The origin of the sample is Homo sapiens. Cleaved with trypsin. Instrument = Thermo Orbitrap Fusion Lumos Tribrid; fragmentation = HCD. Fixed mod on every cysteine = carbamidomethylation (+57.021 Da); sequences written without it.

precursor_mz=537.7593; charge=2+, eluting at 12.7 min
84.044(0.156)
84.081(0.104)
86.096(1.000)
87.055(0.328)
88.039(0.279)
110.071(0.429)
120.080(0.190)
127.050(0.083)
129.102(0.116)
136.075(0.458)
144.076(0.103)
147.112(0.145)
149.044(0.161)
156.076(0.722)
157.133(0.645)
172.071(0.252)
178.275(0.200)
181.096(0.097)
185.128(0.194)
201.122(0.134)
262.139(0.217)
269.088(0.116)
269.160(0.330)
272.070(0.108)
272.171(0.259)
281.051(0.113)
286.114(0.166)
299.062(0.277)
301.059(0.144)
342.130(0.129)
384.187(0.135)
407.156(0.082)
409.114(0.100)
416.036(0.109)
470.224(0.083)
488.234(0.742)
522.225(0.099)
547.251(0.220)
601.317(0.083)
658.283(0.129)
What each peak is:
- 147.11: y(1)
- 262.14: y(2)
- 488.23: y(4)
- 601.32: y(5)
- 185.13: b(2)
- 129.10: y(1)-H2O
- 470.22: y(4)-H2O
- 157.13: a(2)
- 342.13: internal PED
- 84.04: immonium E-H2O
- 84.08: immonium K-NH3
- 86.10: immonium L/I
- 88.04: immonium D
Rank 1: ALECLPEDK - near certain
Calculated mass: 1073.5063 Da
Matched intensity: 41%
Cleavages seen: 5 of 8
From protein: Ubiquitin-like modifier-activating enzyme 1 (UBA1, P22314)
Measured neutral mass: 1073.504 Da
Cleavage: one end was not made by the enzyme